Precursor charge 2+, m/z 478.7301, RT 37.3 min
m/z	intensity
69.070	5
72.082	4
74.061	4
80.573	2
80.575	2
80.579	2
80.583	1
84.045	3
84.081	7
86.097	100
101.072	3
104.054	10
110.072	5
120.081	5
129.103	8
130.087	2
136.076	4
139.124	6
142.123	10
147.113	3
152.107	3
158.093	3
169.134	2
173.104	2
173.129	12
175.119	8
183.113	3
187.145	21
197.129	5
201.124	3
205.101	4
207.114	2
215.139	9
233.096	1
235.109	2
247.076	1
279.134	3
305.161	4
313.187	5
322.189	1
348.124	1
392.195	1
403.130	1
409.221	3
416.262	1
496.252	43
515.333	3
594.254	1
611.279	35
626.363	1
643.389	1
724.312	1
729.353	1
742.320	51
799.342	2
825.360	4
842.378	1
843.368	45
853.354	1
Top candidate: ITMDSSFR
Match confidence: 0.99
Molecular formula: C40H65N11O14S
Precursor mass error: +2.4 ppm
Intensity explained: 76%
Cleavages seen: 7 of 7
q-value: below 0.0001
Residues whose order the peaks leave open: none
Peaks accounted for:
86.097 immonium L/I
742.320 y6
843.368 y7
496.252 y4
611.279 y5
187.145 a2
104.054 immonium M
215.139 b2
175.119 y1
197.129 b2-18
120.081 immonium F
205.101 int(TM-28)
305.161 y2-17
74.061 immonium T
825.360 y7-18
158.093 y1-17
409.221 y3
207.114 int(SF-28)
235.109 int(SF)
233.096 int(TM)
594.254 y5-17
322.189 y2
392.195 y3-17
247.076 int(MD)
348.124 int(TMD)
724.312 y6-18

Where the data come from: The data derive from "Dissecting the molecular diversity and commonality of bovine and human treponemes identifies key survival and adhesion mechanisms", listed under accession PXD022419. Sample conditions: organism: Treponema phagedenis; material: cell pellet. The peptides come from proteins digested with trypsin. Spectra were acquired on Q Exactive.